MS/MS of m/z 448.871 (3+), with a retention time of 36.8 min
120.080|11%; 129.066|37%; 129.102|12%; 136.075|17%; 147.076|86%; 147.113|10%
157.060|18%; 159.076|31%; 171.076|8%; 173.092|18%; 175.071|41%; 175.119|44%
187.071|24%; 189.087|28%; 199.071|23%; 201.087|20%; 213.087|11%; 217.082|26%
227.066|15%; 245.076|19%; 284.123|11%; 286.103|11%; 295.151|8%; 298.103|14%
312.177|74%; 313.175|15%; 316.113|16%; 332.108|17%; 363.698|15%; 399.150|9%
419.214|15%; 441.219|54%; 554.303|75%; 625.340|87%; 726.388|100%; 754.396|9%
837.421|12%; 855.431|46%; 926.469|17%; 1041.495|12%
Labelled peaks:
ion	m/z
a2	147.076
b2-H2O	157.060
internal DA-CO	159.076
internal TA	173.092
b2	175.071
y1	175.119
internal DA	187.071
internal SE-CO	189.087
internal SE-H2O	199.071
internal AE	201.087
internal SE	217.082
internal ED-H2O	227.066
internal ED	245.076
b3-H2O	286.103
y2-NH3	295.151
internal EDA-H2O	298.103
y2	312.177
y5++	313.175
internal EDA	316.113
internal SED	332.108
y6++	363.698
y7-H2O++	419.214
y3	441.219
y4	554.303
y5	625.340
y6	726.388
y7-H2O	837.421
y7	855.431
y8	926.469
y9	1041.495
Top candidate: SSEDAETALEHR
Estimated confidence: confident
Mods: none
Theoretical neutral mass: 1343.5953 Da
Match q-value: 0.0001
Measured neutral mass: 1343.591 Da
Order not shown by the fragments: none

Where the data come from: The sample originates from Marchantia polymorpha. Peptides were produced with trypsin as the protease. Fragmentation by HCD; spectra measured on Orbitrap Exploris 480.